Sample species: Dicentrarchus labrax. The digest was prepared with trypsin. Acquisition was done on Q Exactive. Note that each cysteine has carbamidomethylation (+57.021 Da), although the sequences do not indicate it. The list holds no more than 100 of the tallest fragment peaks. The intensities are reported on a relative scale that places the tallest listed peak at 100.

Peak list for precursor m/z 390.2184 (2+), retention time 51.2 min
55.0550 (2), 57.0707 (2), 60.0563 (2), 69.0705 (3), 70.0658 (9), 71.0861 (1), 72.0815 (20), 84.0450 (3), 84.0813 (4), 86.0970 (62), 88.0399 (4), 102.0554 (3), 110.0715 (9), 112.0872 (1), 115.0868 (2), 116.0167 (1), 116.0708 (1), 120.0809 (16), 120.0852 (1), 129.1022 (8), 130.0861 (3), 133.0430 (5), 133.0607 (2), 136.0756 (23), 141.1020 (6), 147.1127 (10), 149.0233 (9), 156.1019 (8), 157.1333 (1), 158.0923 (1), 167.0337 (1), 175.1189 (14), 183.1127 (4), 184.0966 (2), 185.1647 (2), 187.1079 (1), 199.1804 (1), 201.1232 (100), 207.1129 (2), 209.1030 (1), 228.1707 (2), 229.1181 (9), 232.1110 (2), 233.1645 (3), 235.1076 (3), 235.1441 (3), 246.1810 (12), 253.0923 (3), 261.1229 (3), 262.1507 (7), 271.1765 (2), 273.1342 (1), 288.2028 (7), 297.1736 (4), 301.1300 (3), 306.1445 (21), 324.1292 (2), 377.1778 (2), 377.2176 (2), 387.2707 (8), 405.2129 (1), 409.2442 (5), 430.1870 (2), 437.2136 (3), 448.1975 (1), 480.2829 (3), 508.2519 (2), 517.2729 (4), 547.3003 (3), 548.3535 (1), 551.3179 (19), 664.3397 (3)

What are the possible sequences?
DIAAYVK [99%]

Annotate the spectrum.
147.1127	y1
246.1810	y2
409.2442	y3
480.2829	y4
551.3179	y5
229.1181	b2
129.1022	y1-H2O
130.0861	y1-NH3
228.1707	y2-H2O
88.0399	a1
201.1232	a2
207.1129	int(AY-CO)
235.1076	int(AY)
306.1445	int(AAY)
405.2129	int(AAYV)
72.0815	Imm-V
84.0813	Imm-K-NH3
86.0970	Imm-L/I
136.0756	Imm-Y
Another precursor seems to contribute: ALHDALCVIR, 3+, precursor 389.88. Ions: y1 175.1189, y2 288.2028, y3 387.2707, b4 437.2136, b5 508.2519, y4 547.3003